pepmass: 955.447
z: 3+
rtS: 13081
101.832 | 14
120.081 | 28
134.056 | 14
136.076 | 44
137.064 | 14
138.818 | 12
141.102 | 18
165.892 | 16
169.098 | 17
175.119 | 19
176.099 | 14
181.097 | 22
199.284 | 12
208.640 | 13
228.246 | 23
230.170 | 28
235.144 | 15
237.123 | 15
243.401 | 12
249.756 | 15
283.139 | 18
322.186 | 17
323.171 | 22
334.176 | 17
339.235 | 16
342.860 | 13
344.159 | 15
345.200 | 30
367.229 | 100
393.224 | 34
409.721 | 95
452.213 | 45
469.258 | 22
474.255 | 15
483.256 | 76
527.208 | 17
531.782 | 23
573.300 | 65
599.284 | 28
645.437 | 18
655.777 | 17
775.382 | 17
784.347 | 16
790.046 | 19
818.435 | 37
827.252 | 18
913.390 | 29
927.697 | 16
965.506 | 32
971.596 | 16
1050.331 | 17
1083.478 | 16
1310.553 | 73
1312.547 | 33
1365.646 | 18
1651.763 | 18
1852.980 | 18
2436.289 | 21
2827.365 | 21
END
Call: (+229.16)-HPPQEFPTYVEPANDEIC(+45.99)EAFR
Estimated probability: 0.99
Theoretical neutral mass: 2863.3148 Da | Cleavages seen: 11 of 21 | Measured neutral mass: 2863.319 Da | Residues whose order the peaks leave open: P2-Q4, T8-E11, P12-D15, I17-E19
Annotated peaks:
175.119: y1
322.186: y2
393.224: y3
784.347: y6
913.390: y7
1310.553: y11
655.777: y11++
367.229: b1
345.200: b4++
818.435: b5
409.721: b5++
965.506: b6
483.256: b6++
531.782: b7++
474.255: b6-H2O++
573.300: b8-H2O++
339.235: a1
141.102: internal PA-CO
169.098: internal PA
283.139: internal PAN
323.171: internal PPQ
452.213: internal PPQE
527.208: internal PANDE
599.284: internal PPQEF
120.081: immonium F
136.076: immonium Y
230.170: intact tag

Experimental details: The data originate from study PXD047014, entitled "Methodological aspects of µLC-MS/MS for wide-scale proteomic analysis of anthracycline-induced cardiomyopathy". In terms of species, the sample is from Oryctolagus cuniculus. Sample details: strain: New Zealand White; material: left ventricular myocardium; tmt channels: daunorubicin-treated and saline control, 3 animals each. Digestion enzyme: trypsin. Setup: Q Exactive, HCD.